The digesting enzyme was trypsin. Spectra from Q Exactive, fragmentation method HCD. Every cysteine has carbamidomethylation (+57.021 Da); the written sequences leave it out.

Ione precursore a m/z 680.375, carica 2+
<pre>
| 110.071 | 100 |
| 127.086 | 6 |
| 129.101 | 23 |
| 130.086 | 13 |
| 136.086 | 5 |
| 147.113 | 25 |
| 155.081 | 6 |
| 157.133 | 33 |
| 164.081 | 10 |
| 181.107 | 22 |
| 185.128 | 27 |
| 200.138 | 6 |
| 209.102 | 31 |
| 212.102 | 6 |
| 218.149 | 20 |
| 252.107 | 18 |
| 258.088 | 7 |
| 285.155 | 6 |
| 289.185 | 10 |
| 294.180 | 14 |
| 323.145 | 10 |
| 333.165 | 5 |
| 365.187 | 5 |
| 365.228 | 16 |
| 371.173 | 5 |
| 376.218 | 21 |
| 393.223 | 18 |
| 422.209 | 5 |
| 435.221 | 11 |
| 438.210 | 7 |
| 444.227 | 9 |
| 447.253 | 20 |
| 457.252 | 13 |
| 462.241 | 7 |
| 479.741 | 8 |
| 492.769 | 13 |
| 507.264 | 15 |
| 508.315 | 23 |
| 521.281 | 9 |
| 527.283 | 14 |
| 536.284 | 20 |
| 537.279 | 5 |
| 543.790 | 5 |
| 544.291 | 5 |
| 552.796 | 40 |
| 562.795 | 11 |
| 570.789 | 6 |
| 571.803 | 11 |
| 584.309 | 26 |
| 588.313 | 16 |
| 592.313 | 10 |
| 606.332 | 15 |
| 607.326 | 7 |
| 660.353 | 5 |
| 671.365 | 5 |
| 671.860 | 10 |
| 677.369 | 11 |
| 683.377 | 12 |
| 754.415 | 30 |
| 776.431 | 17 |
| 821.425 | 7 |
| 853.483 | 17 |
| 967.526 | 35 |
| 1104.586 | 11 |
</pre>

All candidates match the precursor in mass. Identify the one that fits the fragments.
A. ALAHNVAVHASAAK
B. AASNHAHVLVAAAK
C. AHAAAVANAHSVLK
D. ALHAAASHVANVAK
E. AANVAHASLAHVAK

A

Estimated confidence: 0.99
Fragment assignments:
- 110.071: H immonium
- 552.796: y11++
- 967.526: y10
- 157.133: a2
- 209.102: internal AH
- 754.415: y8
- 185.128: b2
- 584.309: y6
- 147.113: y1
- 129.101: y1-H2O
- 181.107: internal AH-CO
- 376.218: y4
- 447.253: y5
- 218.149: y2
- 536.284: b11++
- 252.107: internal HN
- 393.223: b4
- 776.431: b8
- 853.483: y9
- 588.313: y12++
- 365.228: a4
- 507.264: b5
- 606.332: b6
- 527.283: b11-H2O++
- 130.086: y1-NH3
- 457.252: b9++
- 492.769: b10++
- 683.377: y7
- 677.369: b7
- 562.795: b12-H2O++
- 1104.586: y11
- 571.803: b12++
- 289.185: y3
- 671.860: precursor-NH3++
- 323.145: internal AHN
- 607.326: b13++
- 285.155: internal NVA
- 200.138: y2-H2O
- 671.365: precursor-H2O++
- 544.291: y11-H2O++ isotope
- 422.209: internal AHNV
- 543.790: y11-H2O++